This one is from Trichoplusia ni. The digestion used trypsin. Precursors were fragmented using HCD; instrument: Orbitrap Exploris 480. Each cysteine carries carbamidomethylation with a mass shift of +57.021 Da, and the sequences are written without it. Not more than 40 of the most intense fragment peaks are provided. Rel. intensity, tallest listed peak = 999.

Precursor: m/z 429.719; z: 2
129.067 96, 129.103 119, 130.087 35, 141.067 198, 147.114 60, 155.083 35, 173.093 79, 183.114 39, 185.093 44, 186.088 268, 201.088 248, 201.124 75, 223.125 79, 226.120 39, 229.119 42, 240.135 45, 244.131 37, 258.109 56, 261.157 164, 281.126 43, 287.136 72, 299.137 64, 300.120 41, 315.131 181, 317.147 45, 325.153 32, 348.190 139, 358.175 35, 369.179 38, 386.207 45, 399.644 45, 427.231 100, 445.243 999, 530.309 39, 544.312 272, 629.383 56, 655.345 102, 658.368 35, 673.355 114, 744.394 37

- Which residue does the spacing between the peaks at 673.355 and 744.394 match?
  Measured gap 71.039 versus residue mass 71.037: a match to alanine (A).

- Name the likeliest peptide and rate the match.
  GGAEVPSNK, probability 0.99

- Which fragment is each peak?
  {"147.114": "y1 +K", "261.157": "y2 +N", "348.190": "y3 +S", "445.243": "y4 +P", "223.125": "y4^2", "544.312": "y5 +V", "673.355": "y6 +E", "744.394": "y7 +A", "186.088": "b3 +GGA", "315.131": "b4 +E", "129.103": "y1-H2O", "130.087": "y1-NH3", "244.131": "y2-NH3", "427.231": "y4-H2O", "655.345": "y6-H2O", "287.136": "a4", "129.067": "int GA", "173.093": "int AE-CO", "185.093": "int PS", "201.088": "int AE", "201.124": "int EV-CO", "229.119": "int EV", "258.109": "int GAE", "281.126": "int PSN-H2O", "299.137": "int PSN"}

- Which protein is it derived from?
  F-box-like/WD repeat-containing protein TBL1XR1 (LOC113492719, A0A7E5VCX7), residues 209 to 217.

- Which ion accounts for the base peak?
  You are looking at y4 at m/z 445.243, which corresponds to the last 4 residues (PSNK), charge 1+.

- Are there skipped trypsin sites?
  Missed sites: 0.

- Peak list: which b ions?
  b3 and b4.